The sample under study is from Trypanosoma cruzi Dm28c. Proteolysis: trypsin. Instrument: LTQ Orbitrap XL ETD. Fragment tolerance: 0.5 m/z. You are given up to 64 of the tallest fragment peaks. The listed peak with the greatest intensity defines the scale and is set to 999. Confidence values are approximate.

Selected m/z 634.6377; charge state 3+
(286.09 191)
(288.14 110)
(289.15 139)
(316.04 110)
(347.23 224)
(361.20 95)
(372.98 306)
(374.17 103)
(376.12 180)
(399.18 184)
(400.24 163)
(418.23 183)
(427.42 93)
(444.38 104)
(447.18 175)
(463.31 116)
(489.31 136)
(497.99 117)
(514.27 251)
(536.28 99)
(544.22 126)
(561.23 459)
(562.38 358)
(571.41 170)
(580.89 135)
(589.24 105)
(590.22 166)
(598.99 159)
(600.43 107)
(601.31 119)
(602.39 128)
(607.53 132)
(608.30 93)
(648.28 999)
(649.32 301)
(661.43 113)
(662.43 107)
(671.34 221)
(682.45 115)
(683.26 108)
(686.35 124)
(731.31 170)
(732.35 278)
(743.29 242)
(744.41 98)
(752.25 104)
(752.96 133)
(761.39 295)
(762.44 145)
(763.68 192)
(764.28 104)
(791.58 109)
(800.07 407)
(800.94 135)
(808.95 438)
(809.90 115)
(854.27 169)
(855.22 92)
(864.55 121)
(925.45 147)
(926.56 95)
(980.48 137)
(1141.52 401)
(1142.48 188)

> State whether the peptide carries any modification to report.
No modification to report.

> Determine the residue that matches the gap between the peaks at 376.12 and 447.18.
The spacing of 71.06 matches alanine (A), whose residue mass is 71.04.

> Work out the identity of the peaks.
{"b2": 286.09, "y3": 376.12, "b3": 399.18, "y4": 447.18, "b8(2+)": 463.31, "y9(2+)": 489.31, "b4": 514.27, "y5-NH3": 544.22, "y5": 561.23, "b10(2+)": 571.41, "y11(2+)": 589.24, "y6": 648.28, "y6+i": 649.32, "b12(2+)": 671.34, "y7-H2O or y14-H2O(2+)": 743.29, "y14(2+)": 752.25, "y7": 761.39, "y7+i": 762.44, "b14(2+)": 764.28, "y15-H2O(2+)": 800.07, "y15(2+)": 808.95, "b7": 854.27, "b7+i": 855.22, "b16(2+)": 864.55, "b8": 925.45, "b8+i": 926.56, "b10": 1141.52, "b10+i": 1142.48}

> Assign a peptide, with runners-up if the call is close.
VWLDPNEASEISNANSR (confidence 0.99)

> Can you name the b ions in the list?
b2, b3, b4, b7, b8, b10, b12, b14 and b16.